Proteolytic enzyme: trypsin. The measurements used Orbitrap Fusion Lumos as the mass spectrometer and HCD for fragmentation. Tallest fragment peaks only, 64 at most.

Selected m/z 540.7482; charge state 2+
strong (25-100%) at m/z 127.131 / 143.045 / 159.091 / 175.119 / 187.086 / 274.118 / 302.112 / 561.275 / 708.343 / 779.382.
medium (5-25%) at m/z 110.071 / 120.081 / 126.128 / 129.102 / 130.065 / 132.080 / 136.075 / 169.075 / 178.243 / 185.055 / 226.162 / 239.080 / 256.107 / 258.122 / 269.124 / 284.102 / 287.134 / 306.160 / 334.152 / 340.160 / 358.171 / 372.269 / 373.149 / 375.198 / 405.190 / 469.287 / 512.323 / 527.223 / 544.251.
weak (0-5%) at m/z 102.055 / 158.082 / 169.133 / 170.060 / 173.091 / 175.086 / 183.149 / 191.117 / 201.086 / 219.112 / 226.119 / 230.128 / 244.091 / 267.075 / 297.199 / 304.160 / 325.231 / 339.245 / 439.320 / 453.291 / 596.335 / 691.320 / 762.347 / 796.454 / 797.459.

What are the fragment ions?
175.119,y(1) +R
304.160,y(2) +E
375.198,y(3) +A
561.275,y(4) +W
708.343,y(5) +F
779.382,y(6) +A
302.112,b(2) +DW
373.149,b(3) +A
287.134,y(2)-NH3
358.171,y(3)-NH3
544.251,y(4)-NH3
691.320,y(5)-NH3
762.347,y(6)-NH3
284.102,b(2)-H2O
274.118,a(2)
173.091,internal-AE-CO
191.117,internal-AF-CO
201.086,internal-AE
219.112,internal-AF
230.128,internal-WA-CO
258.122,internal-WA
306.160,internal-FW-CO
334.152,internal-FW
405.190,internal-WAF
102.055,immonium E
120.081,immonium F
159.091,immonium W

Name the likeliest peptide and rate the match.
DWAFWAER
Confidence: very strong

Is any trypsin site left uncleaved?
It has none.

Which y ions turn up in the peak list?
y1, y2, y3, y4, y5 and y6.

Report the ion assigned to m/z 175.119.
m/z 175.119 is identified as y(1), representing the last residue (R), charge 1+.